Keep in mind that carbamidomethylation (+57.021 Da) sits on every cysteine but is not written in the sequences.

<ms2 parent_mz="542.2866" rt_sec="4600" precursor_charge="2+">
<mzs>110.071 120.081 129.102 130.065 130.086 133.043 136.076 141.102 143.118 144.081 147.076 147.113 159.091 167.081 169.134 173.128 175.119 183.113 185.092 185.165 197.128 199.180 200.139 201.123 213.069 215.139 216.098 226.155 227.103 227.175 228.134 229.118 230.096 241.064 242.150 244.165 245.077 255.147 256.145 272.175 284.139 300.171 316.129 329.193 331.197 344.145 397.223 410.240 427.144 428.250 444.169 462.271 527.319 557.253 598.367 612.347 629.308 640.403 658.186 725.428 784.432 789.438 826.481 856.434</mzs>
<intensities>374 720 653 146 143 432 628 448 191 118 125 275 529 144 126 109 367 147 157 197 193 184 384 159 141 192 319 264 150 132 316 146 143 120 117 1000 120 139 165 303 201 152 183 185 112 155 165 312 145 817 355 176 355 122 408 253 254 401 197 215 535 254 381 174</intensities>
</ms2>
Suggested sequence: CPWLVPSPK
Match confidence: confident, 99%
Other candidates: none
PTMs: only the fixed ones
Calculated monoisotopic mass: 1082.5583 Da
Share of listed intensity explained: 39%
Protein's organism: Bos taurus
Measured neutral mass: 1082.559 Da
Order taken from the database: none
Labelled peaks:
147.11,y1
244.17,y2
331.20,y3
428.25,y4
527.32,y5
640.40,y6
826.48,y7
462.27,y8(2+)
444.17,b3
557.25,b4
129.10,y1-H2O
130.09,y1-NH3
226.16,y2-H2O
410.24,y4-H2O
133.04,a1
230.10,a2
397.22,internal PWL
159.09,Imm-W

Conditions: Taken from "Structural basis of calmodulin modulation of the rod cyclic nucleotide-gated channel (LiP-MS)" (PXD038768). The biological material was derived from Bos taurus. Sample conditions: material: rod outer segment membranes. Proteins were digested with trypsin. The instrument was Orbitrap Exploris 480, and the fragmentation method was HCD.